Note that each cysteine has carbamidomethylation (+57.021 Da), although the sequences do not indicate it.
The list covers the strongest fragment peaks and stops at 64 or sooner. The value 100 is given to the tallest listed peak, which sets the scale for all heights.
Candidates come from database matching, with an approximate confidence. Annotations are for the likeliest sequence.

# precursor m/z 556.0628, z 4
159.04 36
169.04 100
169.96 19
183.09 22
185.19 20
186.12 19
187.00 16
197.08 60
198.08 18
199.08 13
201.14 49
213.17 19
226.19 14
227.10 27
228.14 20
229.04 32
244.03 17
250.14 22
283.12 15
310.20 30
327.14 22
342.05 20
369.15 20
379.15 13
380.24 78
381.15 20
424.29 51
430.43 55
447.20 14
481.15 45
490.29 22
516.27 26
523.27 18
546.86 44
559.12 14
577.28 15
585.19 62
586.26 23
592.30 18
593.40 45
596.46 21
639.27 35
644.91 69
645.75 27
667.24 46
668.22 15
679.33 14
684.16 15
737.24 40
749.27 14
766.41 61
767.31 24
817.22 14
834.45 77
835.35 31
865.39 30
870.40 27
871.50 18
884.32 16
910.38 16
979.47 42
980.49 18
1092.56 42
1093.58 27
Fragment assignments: 250.14 b_2, 283.12 y_2, 380.24 y_3, 381.15 y_3 M+1, 430.43 y_11^3, 490.29 y_8^2, 516.27 y_4, 546.86 y_9^2, 596.46 y_10^2, 644.91 y_11^2, 679.33 y_5, 766.41 y_6, 767.31 y_6 M+1, 834.45 b_8, 835.35 b_8 M+1, 865.39 y_7, 979.47 y_8, 980.49 y_8 M+1, 1092.56 y_9, 1093.58 y_9 M+1
What it could be:
- LK[+8.0142]PDEGGEVPVLNVSYK[+8.0142]PQK[+8.0142] (confident)
Elemental formula: C81[13C]18H161N19[15N]6O31 | Matched intensity: 38% | Protein: ATP-binding cassette sub-family E member 1 (ABCE1, P61221) | Residues: 396-415 | Neutral mass: 2220.222 Da

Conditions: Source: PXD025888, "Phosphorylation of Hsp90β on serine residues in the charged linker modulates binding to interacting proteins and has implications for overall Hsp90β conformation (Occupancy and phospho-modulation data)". The sample was sourced from Homo sapiens. The instrument used was Orbitrap Fusion. MS2 resolution: low (0.5 m/z tolerance).